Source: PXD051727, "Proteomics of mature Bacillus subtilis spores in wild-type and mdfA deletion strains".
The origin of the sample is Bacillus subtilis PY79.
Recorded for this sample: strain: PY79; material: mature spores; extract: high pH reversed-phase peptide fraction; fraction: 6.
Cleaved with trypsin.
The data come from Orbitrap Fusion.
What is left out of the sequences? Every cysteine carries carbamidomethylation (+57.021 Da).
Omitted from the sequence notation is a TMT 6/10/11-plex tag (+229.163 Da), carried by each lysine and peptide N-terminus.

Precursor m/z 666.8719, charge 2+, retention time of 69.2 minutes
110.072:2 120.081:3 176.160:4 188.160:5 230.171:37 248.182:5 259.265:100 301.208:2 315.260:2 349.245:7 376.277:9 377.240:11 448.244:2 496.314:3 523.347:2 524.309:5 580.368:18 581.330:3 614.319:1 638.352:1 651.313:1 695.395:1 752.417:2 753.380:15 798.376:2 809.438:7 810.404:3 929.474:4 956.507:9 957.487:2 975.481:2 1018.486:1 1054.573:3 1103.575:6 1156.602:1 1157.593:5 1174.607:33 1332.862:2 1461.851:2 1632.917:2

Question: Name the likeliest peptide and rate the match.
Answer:
1. FFGGDGFK, probability 0.99

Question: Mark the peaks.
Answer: whole tag at 230.171; y3 at 580.368; b5 at 753.380; b1 at 377.240; y7 at 956.507; y1 at 376.277; a1 at 349.245; y6 at 809.438; b2 at 524.309; b6 at 810.404; a2 at 496.314; F immonium at 120.081; b3 at 581.330; y5 at 752.417; y2 at 523.347; y4 at 695.395; b4 at 638.352

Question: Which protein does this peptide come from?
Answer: Phosphoglucosamine mutase (glmM, O34824), residues 111 to 118.

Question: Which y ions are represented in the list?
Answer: y1, y2, y3, y4, y5, y6 and y7.